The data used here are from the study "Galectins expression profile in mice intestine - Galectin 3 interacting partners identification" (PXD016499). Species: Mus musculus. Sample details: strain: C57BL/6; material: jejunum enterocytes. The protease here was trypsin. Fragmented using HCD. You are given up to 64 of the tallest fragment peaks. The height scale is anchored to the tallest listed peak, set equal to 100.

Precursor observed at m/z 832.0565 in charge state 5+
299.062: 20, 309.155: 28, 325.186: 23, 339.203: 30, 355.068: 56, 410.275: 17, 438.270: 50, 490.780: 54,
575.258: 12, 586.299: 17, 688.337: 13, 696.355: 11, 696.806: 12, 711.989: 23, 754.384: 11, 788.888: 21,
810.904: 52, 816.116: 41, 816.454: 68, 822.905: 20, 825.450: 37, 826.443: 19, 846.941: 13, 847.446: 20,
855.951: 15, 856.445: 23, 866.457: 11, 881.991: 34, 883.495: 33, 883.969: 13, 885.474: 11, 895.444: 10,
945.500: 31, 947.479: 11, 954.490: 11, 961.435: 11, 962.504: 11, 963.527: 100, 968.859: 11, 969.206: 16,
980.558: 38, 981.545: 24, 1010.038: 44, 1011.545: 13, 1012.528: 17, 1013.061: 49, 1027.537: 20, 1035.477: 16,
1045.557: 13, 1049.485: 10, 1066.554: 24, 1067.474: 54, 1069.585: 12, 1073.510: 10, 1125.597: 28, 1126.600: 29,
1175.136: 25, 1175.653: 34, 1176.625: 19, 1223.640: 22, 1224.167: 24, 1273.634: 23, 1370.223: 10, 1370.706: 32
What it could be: {"VPQLPGFSWIKPC[Carbamidomethyl]LSPPNIVYIGLRDVEPPEHFILK": "good, 90%"}
Theoretical neutral mass: 4155.2384 Da
Share of listed intensity explained: 55%
Cleavages seen: 14 of 35
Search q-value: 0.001
Measured neutral mass: 4155.246 Da
Stretches of unproven order: V1-Q3, P5-S8, K11-S15, P17-N18, G23-E28, P30-K36
Assignments: int PPN at 309.16 | b3 at 325.19 | int PQL at 339.20 | a4 at 410.28 | b4 at 438.27 | y8(2+) at 490.78 | int PGFSW at 575.26 | y21(3+) at 816.12 | y14-18(2+) at 816.45 | y14(2+) at 825.45 | b8 at 826.44 | b15-18(2+) at 846.94 | b15-17(2+) at 847.45 | b15(2+) at 855.95 | b15(2+) M+1 at 856.45 | y15(2+) at 881.99 | y7 at 883.50 | y16(2+) at 963.53 | y8 at 980.56 | b18(2+) at 1010.04 | b9 at 1012.53 | y17(2+) at 1013.06 | b19(2+) at 1066.55 | y18(2+) at 1069.59 | b10 at 1125.60 | b10 M+1 at 1126.60 | y20(2+) at 1175.14